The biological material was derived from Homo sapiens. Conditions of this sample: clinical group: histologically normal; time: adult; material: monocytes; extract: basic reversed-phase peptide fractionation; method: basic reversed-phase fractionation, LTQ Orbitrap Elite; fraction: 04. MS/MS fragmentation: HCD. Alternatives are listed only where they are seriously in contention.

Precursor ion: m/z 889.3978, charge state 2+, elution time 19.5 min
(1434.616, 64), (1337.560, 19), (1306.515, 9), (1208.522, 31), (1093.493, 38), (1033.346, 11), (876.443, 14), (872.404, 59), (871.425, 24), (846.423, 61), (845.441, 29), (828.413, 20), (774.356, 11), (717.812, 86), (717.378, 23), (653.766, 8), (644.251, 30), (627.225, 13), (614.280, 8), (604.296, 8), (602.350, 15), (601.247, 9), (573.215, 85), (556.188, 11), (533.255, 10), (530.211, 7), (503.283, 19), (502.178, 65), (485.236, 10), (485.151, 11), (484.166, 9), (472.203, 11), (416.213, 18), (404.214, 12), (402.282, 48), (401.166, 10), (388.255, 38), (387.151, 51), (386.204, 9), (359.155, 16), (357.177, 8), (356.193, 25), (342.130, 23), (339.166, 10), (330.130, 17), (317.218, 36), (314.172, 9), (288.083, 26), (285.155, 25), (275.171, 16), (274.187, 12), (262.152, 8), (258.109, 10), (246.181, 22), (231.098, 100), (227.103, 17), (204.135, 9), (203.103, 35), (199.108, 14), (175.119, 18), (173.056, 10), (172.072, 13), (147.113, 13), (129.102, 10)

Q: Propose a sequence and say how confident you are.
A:
#1 TELPEDGC[Carbamidomethyl]TEEDVRK | very strong, 99%

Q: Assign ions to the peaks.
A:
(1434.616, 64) [y12], (1337.560, 19) [y11], (1306.515, 9) [unassigned], (1208.522, 31) [y10], (1093.493, 38) [y9], (1033.346, 11) [unassigned], (876.443, 14) [y7], (872.404, 59) [unassigned], (871.425, 24) [unassigned], (846.423, 61) [unassigned], (845.441, 29) [unassigned], (828.413, 20) [unassigned], (774.356, 11) [y13++], (717.812, 86) [y12++], (717.378, 23) [unassigned], (653.766, 8) [unassigned], (644.251, 30) [unassigned], (627.225, 13) [unassigned], (614.280, 8) [unassigned], (604.296, 8) [unassigned], (602.350, 15) [unassigned], (601.247, 9) [unassigned], (573.215, 85) [unassigned], (556.188, 11) [unassigned], (533.255, 10) [unassigned], (530.211, 7) [unassigned], (503.283, 19) [unassigned], (502.178, 65) [unassigned], (485.236, 10) [unassigned], (485.151, 11) [unassigned], (484.166, 9) [unassigned], (472.203, 11) [unassigned], (416.213, 18) [unassigned], (404.214, 12) [unassigned], (402.282, 48) [y3], (401.166, 10) [unassigned], (388.255, 38) [unassigned], (387.151, 51) [unassigned], (386.204, 9) [unassigned], (359.155, 16) [unassigned], (357.177, 8) [unassigned], (356.193, 25) [unassigned], (342.130, 23) [internal-PED], (339.166, 10) [unassigned], (330.130, 17) [unassigned], (317.218, 36) [unassigned], (314.172, 9) [unassigned], (288.083, 26) [unassigned], (285.155, 25) [unassigned], (275.171, 16) [unassigned], (274.187, 12) [unassigned], (262.152, 8) [unassigned], (258.109, 10) [unassigned], (246.181, 22) [unassigned], (231.098, 100) [b2], (227.103, 17) [unassigned], (204.135, 9) [unassigned], (203.103, 35) [a2], (199.108, 14) [unassigned], (175.119, 18) [unassigned], (173.056, 10) [unassigned], (172.072, 13) [unassigned], (147.113, 13) [y1], (129.102, 10) [y1-H2O]

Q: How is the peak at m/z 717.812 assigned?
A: mz=717.812; ion=y12++; description=the last 12 residues (PEDGCTEEDVRK), charge 2+